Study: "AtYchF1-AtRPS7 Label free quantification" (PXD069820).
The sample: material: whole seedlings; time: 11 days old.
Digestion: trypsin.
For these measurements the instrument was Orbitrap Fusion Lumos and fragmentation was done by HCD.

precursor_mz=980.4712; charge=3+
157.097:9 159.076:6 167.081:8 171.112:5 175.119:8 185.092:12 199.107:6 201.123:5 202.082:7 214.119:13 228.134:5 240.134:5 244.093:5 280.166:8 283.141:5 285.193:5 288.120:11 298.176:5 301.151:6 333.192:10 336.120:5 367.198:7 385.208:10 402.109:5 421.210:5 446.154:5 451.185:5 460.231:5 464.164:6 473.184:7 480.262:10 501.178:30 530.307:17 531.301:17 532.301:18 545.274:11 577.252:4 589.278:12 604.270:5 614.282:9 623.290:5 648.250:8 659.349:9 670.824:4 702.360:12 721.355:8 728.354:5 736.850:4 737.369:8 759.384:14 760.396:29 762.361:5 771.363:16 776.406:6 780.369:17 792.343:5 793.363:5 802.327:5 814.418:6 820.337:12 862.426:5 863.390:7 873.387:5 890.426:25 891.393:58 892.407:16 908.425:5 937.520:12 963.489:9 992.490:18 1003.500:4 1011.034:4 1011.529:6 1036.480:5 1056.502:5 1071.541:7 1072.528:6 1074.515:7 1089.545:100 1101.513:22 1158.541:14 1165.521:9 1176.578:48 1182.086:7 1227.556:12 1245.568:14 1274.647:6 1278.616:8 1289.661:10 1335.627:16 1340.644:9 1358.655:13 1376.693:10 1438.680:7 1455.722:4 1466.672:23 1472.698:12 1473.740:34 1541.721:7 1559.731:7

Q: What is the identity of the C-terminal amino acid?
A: Arginine, R.

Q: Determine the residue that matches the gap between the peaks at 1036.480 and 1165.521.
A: Subtraction gives 129.041, which matches the residue mass of glutamate (E) (129.043).

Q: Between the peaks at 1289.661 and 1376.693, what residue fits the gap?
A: Subtraction gives 87.032, which matches the residue mass of serine (S) (87.032).

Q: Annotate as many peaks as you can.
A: 175.119 -> y1, 530.307 -> y5, 659.349 -> y6, 760.396 -> y7, 992.490 -> y9, 1089.545 -> y10, 545.274 -> y10^2, 1176.578 -> y11, 1289.661 -> y12, 1376.693 -> y13, 1473.740 -> y14, 737.369 -> y14^2, 1182.086 -> y22^2, 464.164 -> b5, 577.252 -> b6, 771.363 -> b8, 908.425 -> b9, 1036.480 -> b10, 1165.521 -> b11, 1278.616 -> b12, 1335.627 -> b13, 1466.672 -> b14, 1071.541 -> y10-18, 1072.528 -> y10-17, 1455.722 -> y14-18, 244.093 -> b3-18, 446.154 -> b5-18, 1438.680 -> a14, 157.097 -> internal-PS-28, 167.081 -> internal-PS-18, 171.112 -> internal-IG, 185.092 -> internal-PS, 199.107 -> internal-PT, 201.123 -> internal-SL, 228.134 -> internal-NI, 280.166 -> internal-PSL-18, 288.120 -> internal-TEG, 298.176 -> internal-PSL, 385.208 -> internal-PSLS, 460.231 -> internal-PPHQ, 589.278 -> internal-PPHQE, 702.360 -> internal-PPHQEI

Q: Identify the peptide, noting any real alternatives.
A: SSSSDLPPHQEIGMPSLSPTMTEGNIAR (high)

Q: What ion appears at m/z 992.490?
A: The ion y9 accounts for m/z 992.490: the last 9 residues (TMTEGNIAR), charge 1+.